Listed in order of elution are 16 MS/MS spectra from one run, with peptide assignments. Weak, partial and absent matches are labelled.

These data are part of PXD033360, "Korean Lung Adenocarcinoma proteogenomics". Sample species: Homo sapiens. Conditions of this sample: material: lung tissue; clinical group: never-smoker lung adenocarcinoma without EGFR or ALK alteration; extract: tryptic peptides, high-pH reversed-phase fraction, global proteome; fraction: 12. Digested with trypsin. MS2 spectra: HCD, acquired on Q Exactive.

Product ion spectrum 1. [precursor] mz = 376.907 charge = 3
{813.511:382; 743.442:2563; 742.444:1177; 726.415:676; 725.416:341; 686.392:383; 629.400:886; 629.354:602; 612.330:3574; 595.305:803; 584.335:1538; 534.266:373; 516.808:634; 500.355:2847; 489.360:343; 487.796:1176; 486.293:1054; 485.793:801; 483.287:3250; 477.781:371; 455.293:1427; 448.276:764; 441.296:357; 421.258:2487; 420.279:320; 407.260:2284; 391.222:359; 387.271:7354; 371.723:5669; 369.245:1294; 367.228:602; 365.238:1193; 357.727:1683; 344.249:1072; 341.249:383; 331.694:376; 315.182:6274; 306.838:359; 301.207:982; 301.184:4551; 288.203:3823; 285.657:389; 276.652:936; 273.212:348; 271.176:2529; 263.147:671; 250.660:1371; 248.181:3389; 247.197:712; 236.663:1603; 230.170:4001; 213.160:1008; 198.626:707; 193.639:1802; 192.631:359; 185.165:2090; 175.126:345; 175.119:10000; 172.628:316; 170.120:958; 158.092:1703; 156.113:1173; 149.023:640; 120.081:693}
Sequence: (tmt)-RNELVIR
Conf.: firm
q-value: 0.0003
Order taken from the database: none
Fragment ions: 158.092 y1-NH3+; 175.119 y1+; 185.165 int(LV-CO); 193.639 b1++; 213.160 int(LV); 230.170 whole tag; 250.660 b2++; 271.176 y2-NH3+; 288.203 y2+; 315.182 b3++; 371.723 b4++; 387.271 y3+; 421.258 b5++; 483.287 b2-NH3+; 500.355 y4+; 612.330 b3-NH3+; 629.354 b3+; 629.400 y5+; 725.416 b4-NH3+; 726.415 y6-NH3+; 742.444 b4+; 743.442 y6+

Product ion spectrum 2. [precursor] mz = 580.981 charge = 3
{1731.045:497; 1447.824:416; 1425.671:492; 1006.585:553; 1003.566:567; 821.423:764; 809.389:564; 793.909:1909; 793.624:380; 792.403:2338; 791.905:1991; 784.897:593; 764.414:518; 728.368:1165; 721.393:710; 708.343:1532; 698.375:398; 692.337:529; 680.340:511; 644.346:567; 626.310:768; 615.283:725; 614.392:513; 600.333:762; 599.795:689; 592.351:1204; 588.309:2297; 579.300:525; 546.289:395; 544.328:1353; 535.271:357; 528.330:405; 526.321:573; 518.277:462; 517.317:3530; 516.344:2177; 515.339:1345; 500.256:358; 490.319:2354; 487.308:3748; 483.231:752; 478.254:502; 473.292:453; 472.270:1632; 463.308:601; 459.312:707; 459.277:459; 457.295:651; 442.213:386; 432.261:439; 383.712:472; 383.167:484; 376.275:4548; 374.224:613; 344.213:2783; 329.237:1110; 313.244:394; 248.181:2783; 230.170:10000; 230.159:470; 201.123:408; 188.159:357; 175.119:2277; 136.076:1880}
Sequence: (tmt)-NLSYGRDTDNK(tmt)
Conf.: firm
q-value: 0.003
Order taken from the database: Y4-G5, T8-D9
Fragment ions: 136.076 immonium Y; 230.170 whole tag; 344.213 b1+; 376.275 y1+; 457.295 b2+; 473.292 y2-NH3+; 490.319 y2+; 518.277 b7++; 526.321 b3-H2O+; 544.328 b3+; 626.310 b9++; 764.414 b5+; 821.423 y5+

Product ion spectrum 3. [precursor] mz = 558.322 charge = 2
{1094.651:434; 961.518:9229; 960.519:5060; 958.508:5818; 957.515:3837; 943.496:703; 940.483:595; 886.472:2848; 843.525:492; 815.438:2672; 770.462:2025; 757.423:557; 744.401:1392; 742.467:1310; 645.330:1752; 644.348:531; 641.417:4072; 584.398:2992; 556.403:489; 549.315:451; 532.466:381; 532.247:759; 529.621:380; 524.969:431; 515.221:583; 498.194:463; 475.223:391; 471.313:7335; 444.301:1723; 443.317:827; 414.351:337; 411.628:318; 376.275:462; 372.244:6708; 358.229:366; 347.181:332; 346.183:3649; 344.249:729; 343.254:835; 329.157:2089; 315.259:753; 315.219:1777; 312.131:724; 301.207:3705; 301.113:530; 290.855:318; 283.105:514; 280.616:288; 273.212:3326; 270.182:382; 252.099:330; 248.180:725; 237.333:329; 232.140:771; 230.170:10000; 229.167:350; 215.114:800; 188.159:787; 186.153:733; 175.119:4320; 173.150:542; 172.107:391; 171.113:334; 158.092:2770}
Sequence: (tmt)-AAVLGENGR
Conf.: firm
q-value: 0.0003
Order taken from the database: none
Fragment ions: 158.092 y1-NH3+; 171.113 int(AV); 175.119 y1+; 215.114 y2-NH3+; 230.170 whole tag; 232.140 y2+; 270.182 int(VLG); 273.212 a1+; 283.105 int(GEN-H2O); 301.113 int(GEN); 301.207 b1+; 329.157 y3-NH3+; 344.249 a2+; 346.183 y3+; 372.244 b2+; 443.317 a3+; 471.313 b3+; 475.223 y4+; 515.221 y5-NH3+; 532.247 y5+; 549.315 parent-H2O++; 556.403 a4+; 584.398 b4+; 641.417 b5+; 645.330 y6+; 742.467 a6+; 744.401 y7+; 770.462 b6+; 815.438 y8+

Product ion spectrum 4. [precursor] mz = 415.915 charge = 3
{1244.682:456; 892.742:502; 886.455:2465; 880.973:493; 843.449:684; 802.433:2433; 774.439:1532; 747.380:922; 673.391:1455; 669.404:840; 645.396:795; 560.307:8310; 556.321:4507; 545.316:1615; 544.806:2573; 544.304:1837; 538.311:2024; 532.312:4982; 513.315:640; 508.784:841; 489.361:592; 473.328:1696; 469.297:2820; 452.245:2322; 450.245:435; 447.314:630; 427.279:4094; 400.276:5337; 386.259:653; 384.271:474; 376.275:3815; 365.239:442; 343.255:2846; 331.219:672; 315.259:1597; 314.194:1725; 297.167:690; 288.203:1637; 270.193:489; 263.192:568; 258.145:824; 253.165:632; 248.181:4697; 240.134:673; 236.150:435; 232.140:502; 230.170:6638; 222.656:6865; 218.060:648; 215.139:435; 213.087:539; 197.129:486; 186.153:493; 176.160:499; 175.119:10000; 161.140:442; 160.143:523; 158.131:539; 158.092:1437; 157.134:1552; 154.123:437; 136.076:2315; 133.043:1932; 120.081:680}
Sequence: (tmt)-LGC(cam)LEIRR
Conf.: fair
Other contenders: (tmt)-LGC(cam)LELRR, speculative
I/L variants: identical fragment masses.
Fragment ions for the leading candidate: 133.043 immonium C(cam); 158.092 y1-NH3+; 175.119 y1+; 218.060 int(GC(cam)); 222.656 y3++; 230.170 whole tag; 270.193 int(IR); 314.194 y2-NH3+; 315.259 a1+; 331.219 y2+; 343.255 b1+; 400.276 b2+; 427.279 y3-NH3+; 452.245 y7++; 532.312 a3+; 556.321 y4-NH3+; 560.307 b3+; 645.396 a4+; 669.404 y5-NH3+; 673.391 b4+; 774.439 a5+; 802.433 b5+; 886.455 y7-NH3+

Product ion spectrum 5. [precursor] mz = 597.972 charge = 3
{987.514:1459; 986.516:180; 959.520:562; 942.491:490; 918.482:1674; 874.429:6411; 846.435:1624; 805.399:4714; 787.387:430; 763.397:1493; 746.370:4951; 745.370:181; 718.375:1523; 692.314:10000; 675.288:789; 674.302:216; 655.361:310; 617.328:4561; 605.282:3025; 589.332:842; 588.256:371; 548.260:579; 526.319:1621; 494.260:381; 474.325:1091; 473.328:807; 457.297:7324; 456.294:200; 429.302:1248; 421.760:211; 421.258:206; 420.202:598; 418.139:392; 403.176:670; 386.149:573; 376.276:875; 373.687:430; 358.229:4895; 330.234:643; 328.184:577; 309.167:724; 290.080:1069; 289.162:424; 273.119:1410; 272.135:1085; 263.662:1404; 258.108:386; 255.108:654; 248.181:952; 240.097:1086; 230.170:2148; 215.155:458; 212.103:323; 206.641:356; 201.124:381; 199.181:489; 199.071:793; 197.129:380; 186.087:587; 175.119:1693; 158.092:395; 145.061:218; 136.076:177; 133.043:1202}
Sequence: (tmt)-QVC(cam)EQLISGQMNR
Conf.: firm
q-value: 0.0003
Order taken from the database: none
Fragment ions: 133.043 immonium C(cam); 145.061 int(SG); 158.092 y1-NH3+; 175.119 y1+; 186.087 int(GQ); 201.124 int(IS); 230.170 whole tag; 240.097 int(EQ-H2O); 255.108 int(SGQ-H2O); 258.108 int(EQ); 272.135 y2-NH3+; 273.119 int(SGQ); 289.162 y2+; 290.080 int(C(cam)E); 330.234 a1+; 358.229 b1+; 403.176 y3-NH3+; 418.139 int(C(cam)EQ); 420.202 y3+; 429.302 a2+; 457.297 b2+; 548.260 y4+; 588.256 y5-NH3+; 589.332 a3+; 605.282 y5+; 617.328 b3+; 674.302 y6-H2O+; 675.288 y6-NH3+; 692.314 y6+; 718.375 a4+; 746.370 b4+; 787.387 y7-H2O+; 805.399 y7+; 846.435 a5+; 874.429 b5+; 918.482 y8+; 959.520 a6+; 987.514 b6+

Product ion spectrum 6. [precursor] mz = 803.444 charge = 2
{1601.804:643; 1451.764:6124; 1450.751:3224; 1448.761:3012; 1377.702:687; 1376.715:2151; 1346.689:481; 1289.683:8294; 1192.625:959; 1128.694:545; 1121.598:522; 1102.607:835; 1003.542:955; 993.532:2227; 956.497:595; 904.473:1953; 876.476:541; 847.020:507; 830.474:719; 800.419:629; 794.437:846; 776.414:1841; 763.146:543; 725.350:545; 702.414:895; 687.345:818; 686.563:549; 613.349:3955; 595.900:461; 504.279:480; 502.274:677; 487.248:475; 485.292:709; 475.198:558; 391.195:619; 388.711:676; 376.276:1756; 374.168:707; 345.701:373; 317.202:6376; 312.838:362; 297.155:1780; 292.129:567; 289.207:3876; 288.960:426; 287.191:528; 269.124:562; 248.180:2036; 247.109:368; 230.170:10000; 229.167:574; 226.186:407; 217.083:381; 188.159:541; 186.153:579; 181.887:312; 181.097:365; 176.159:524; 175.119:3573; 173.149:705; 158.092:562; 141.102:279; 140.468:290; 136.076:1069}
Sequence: (tmt)-SPAQYQVVLSER
Conf.: firm
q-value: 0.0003
Order taken from the database: S10-E11
Fragment ions: 136.076 immonium Y; 158.092 y1-NH3+; 175.119 y1+; 217.083 int(SE); 230.170 whole tag; 289.207 a1+; 292.129 int(QY); 297.155 int(PAQ); 317.202 b1+; 374.168 y3-NH3+; 391.195 y3+; 485.292 b3+; 487.248 y4-NH3+; 504.279 y4+; 613.349 b4+; 687.345 int(PAQYQV); 702.414 y6+; 776.414 b5+; 794.437 parent-H2O++; 830.474 y7+; 876.476 a6+; 904.473 b6+; 993.532 y8+; 1003.542 b7+; 1102.607 b8+; 1121.598 y9+; 1192.625 y10+; 1289.683 y11+

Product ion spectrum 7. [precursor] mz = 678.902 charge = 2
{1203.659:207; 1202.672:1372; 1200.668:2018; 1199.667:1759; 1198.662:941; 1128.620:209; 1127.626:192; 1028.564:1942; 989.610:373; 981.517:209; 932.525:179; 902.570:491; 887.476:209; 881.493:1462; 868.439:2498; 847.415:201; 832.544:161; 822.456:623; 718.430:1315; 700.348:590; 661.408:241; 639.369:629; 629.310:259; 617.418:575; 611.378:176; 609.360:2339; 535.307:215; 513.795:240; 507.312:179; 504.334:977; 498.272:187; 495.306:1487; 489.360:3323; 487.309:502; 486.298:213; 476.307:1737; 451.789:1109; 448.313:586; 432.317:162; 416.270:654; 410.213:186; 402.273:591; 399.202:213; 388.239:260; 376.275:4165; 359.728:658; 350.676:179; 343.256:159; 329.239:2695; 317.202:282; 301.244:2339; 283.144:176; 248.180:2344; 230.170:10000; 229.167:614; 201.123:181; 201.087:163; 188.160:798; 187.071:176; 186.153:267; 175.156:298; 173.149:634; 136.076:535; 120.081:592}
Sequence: (tmt)-VFYGGDLK(tmt)
Conf.: firm
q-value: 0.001
Order taken from the database: G5-D6
Fragment ions: 120.081 immonium F; 136.076 immonium Y; 230.170 whole tag; 301.244 a1+; 329.239 b1+; 376.275 y1+; 448.313 a2+; 476.307 b2+; 489.360 y2+; 611.378 a3+; 639.369 b3+; 661.408 y4+; 718.430 y5+; 868.439 b6+; 881.493 y6+; 981.517 b7+; 1028.564 y7+

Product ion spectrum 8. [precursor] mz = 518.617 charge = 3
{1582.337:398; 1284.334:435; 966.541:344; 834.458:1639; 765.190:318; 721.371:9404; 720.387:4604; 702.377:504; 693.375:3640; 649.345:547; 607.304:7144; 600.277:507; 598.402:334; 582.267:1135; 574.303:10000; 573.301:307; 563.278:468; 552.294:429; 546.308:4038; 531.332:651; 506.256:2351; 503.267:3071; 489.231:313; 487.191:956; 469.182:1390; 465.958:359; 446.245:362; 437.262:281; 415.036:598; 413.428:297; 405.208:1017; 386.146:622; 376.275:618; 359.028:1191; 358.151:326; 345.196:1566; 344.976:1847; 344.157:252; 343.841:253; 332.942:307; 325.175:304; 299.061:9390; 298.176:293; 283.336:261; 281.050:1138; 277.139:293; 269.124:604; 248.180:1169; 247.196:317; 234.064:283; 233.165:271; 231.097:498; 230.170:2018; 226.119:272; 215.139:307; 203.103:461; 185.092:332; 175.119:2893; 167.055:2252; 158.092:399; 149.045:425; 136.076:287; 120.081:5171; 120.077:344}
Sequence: (tmt)-DTGAFLLTTTER
Conf.: firm
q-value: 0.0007
Order taken from the database: T10-E11
Fragment ions: 120.081 immonium F; 158.092 y1-NH3+; 175.119 y1+; 185.092 int(TT-H2O); 203.103 int(TT); 215.139 int(LT); 230.170 whole tag; 231.097 int(TE); 345.196 b1+; 405.208 y3+; 446.245 b2+; 489.231 y4-NH3+; 503.267 b3+; 506.256 y4+; 546.308 a4+; 574.303 b4+; 607.304 y5+; 693.375 a5+; 702.377 y6-H2O+; 720.387 y6+; 721.371 b5+; 834.458 b6+

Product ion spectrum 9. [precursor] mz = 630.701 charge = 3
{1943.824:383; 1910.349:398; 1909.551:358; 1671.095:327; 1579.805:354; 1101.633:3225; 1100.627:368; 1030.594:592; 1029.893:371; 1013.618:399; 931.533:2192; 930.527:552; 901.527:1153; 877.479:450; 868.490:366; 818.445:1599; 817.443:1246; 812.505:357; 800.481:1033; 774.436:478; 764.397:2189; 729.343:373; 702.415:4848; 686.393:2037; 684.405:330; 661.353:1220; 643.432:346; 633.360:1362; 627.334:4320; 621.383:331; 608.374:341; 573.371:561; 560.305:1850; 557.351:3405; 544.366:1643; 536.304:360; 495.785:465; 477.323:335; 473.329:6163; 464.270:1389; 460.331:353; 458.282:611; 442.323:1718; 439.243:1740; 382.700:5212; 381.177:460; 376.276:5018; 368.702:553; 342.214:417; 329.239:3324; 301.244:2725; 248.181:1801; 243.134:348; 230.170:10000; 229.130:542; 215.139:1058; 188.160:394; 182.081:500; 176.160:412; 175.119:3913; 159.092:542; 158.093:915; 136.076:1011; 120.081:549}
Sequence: (tmt)-AYYHLLEQVAPK(tmt)
Conf.: firm
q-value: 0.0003
Order taken from the database: A1-Y2
Fragment ions: 136.076 immonium Y; 230.170 whole tag; 376.276 y1+; 382.700 b4++; 439.243 b5++; 464.270 b2+; 473.329 y2+; 495.785 b6++; 544.366 y3+; 560.305 b7++; 627.334 b3+; 643.432 y4+; 764.397 b4+; 877.479 b5+; 1013.618 y7+
Further peaks fit a co-eluting peptide: (tmt)-VLDELTLAR, charge 2, m/z 629.88; its peaks: 175.119 y1+; 442.323 b2+; 557.351 b3+; 573.371 y5+; 686.393 b4+; 702.415 y6+; 817.443 y7+; 930.527 y8+

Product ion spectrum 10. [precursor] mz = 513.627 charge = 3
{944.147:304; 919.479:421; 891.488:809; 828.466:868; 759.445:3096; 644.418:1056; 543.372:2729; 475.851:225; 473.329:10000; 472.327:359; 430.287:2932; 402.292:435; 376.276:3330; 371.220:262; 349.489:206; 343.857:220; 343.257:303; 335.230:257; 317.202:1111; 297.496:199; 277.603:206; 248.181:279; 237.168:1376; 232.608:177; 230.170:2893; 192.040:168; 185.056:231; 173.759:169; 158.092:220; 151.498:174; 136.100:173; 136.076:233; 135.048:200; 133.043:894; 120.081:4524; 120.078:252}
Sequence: (tmt)-SLLTDC(cam)FPK(tmt)
Conf.: firm
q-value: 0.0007
Order taken from the database: none
Fragment ions: 120.081 immonium F; 133.043 immonium C(cam); 230.170 whole tag; 237.168 y2++; 317.202 b1+; 376.276 y1+; 402.292 a2+; 430.287 b2+; 473.329 y2+; 543.372 b3+; 644.418 b4+; 759.445 b5+; 919.479 b6+

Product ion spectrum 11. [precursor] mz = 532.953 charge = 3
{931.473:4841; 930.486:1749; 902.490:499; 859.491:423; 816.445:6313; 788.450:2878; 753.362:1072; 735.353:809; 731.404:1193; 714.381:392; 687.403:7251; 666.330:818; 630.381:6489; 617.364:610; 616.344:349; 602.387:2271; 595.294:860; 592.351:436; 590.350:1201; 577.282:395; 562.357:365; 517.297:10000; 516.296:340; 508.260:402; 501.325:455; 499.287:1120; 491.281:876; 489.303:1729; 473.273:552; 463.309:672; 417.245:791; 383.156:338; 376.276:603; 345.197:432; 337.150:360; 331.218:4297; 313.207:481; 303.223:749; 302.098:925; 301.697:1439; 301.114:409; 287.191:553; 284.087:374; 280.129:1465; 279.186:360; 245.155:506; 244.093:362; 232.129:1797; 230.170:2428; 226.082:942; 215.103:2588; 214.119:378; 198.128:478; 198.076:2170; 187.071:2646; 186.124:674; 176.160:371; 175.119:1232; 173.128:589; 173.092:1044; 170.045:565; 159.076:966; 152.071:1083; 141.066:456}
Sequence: (tmt)-DYSASINSLLER
Conf.: good
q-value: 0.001
Order taken from the database: S8-L9, L10-E11
Fragment ions: 175.119 y1+; 230.170 whole tag; 345.197 b1+; 417.245 y3+; 508.260 b2+; 577.282 b3-H2O+; 595.294 b3+; 617.364 y5+; 666.330 b4+; 714.381 y6-NH3+; 731.404 y6+; 735.353 b5-H2O+; 753.362 b5+

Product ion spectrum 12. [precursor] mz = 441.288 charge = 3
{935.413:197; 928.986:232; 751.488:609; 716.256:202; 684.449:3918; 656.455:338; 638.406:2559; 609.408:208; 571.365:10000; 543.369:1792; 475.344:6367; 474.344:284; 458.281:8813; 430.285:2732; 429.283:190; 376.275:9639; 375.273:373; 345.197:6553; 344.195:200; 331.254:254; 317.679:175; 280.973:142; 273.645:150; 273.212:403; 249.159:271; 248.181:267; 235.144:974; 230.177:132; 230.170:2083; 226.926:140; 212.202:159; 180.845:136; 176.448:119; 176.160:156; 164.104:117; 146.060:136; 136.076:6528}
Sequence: (tmt)-DIILYVK(tmt)
Conf.: firm
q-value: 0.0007
Order taken from the database: none
Fragment ions: 136.076 immonium Y; 230.170 whole tag; 345.197 b1+; 376.275 y1+; 430.285 a2+; 458.281 b2+; 475.344 y2+; 543.369 a3+; 571.365 b3+; 638.406 y3+; 656.455 a4+; 684.449 b4+; 751.488 y4+

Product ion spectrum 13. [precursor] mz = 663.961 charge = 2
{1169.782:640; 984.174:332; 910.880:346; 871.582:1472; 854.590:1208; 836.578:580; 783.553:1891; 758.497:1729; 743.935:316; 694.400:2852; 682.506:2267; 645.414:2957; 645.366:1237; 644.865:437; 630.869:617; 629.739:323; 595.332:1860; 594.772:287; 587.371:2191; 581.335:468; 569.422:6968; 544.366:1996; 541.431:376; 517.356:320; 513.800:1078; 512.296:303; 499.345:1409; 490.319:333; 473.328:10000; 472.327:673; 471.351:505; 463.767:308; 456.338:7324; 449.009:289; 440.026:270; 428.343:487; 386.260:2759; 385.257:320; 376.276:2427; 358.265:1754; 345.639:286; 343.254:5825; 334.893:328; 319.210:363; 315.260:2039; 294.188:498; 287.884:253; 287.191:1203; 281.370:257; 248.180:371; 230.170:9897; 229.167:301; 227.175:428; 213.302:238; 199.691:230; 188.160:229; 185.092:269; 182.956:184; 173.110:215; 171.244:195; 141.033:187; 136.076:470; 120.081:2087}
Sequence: (tmt)-LLLITAPK(tmt)
Conf.: firm
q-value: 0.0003
Order taken from the database: none
Fragment ions: 227.175 int(LL); 230.170 whole tag; 315.260 a1+; 343.254 b1+; 358.265 y1-H2O+; 376.276 y1+; 428.343 a2+; 456.338 b2+; 473.328 y2+; 541.431 a3+; 544.366 y3+; 569.422 b3+; 645.414 y4+; 682.506 b4+; 758.497 y5+; 783.553 b5+; 836.578 b6-H2O+; 854.590 b6+; 871.582 y6+

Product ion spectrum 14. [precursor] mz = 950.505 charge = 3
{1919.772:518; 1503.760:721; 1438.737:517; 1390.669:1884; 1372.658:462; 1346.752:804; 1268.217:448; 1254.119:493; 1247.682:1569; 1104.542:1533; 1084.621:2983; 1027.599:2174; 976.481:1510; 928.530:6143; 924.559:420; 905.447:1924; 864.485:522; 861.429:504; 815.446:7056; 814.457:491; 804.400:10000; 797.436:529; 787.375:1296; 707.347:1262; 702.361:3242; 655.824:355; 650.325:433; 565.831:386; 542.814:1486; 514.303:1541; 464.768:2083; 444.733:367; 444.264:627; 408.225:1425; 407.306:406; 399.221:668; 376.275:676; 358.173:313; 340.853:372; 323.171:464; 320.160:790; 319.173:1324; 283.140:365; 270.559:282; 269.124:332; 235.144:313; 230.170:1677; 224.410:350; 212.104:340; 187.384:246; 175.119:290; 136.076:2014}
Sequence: (tmt)-VDGNSLIVGYVIGTQQATPGPAYSGR
Conf.: firm
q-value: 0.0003
Order taken from the database: V1-D2, G3-S5, G13-Q15, P21-Y23, S24-G25
Fragment ions: 136.076 immonium Y; 175.119 y1+; 230.170 whole tag; 319.173 y3+; 320.160 int(VGY); 323.171 int(PGPA); 358.173 int(TQQ); 444.264 b2+; 650.325 y6+; 702.361 b5+; 707.347 y7+; 787.375 y8-NH3+; 797.436 b6-H2O+; 804.400 y8+; 815.446 b6+; 905.447 y9+; 928.530 b7+; 976.481 y10+; 1027.599 b8+; 1084.621 b9+; 1104.542 y11+; 1247.682 b10+; 1346.752 b11+; 1372.658 y14-H2O+; 1390.669 y14+; 1503.760 y15+

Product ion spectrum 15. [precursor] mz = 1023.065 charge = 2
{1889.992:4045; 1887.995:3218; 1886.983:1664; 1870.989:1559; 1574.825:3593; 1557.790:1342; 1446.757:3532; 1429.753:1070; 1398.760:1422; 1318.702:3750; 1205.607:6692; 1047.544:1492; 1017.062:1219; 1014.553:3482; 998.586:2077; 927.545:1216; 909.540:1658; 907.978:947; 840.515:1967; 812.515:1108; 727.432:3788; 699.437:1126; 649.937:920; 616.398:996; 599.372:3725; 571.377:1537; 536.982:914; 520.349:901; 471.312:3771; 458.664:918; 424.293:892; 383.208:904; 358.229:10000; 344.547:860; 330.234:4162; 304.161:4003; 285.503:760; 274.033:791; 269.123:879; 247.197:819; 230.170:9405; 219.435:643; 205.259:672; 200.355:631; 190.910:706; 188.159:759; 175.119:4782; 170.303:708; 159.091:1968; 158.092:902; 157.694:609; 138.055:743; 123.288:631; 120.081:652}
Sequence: (tmt)-QLQQLSAWLTLTEER
Conf.: firm
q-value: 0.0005
Order taken from the database: W8-E13
Fragment ions: 158.092 y1-NH3+; 159.091 immonium W; 175.119 y1+; 230.170 whole tag; 304.161 y2+; 330.234 a1+; 358.229 b1+; 471.312 b2+; 571.377 a3+; 599.372 b3+; 699.437 a4+; 727.432 b4+; 812.515 a5+; 840.515 b5+; 909.540 b6-H2O+; 927.545 b6+; 998.586 b7+; 1014.553 parent-NH3++; 1047.544 y8+; 1205.607 y10+; 1318.702 y11+; 1446.757 y12+; 1557.790 y13-NH3+; 1574.825 y13+

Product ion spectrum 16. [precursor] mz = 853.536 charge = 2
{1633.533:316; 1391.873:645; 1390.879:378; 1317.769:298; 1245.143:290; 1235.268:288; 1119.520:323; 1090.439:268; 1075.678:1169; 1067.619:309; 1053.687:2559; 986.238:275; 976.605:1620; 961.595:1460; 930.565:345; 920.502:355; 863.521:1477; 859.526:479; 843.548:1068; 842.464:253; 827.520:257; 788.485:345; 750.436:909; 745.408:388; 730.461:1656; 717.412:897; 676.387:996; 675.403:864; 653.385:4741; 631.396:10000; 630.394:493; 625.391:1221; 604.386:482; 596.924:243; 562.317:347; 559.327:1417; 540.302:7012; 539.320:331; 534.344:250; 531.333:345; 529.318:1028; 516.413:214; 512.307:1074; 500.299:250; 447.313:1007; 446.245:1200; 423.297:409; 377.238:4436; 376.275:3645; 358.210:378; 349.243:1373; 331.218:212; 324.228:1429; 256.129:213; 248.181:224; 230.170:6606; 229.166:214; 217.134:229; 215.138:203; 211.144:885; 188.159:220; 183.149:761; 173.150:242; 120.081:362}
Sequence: (tmt)-FYLPILVPSAK(tmt)
Conf.: firm
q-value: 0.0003
Order taken from the database: none
Fragment ions: 120.081 immonium F; 183.149 int(LP-CO); 211.144 int(LP); 230.170 whole tag; 256.129 int(PSA); 324.228 int(LPI); 349.243 a1+; 376.275 y1+; 377.238 b1+; 423.297 int(PILV); 447.313 y2+; 512.307 a2+; 534.344 y3+; 540.302 b2+; 625.391 a3+; 631.396 y4+; 653.385 b3+; 730.461 y5+; 750.436 b4+; 843.548 y6+; 863.521 b5+; 976.605 b6+; 1053.687 y8+; 1075.678 b7+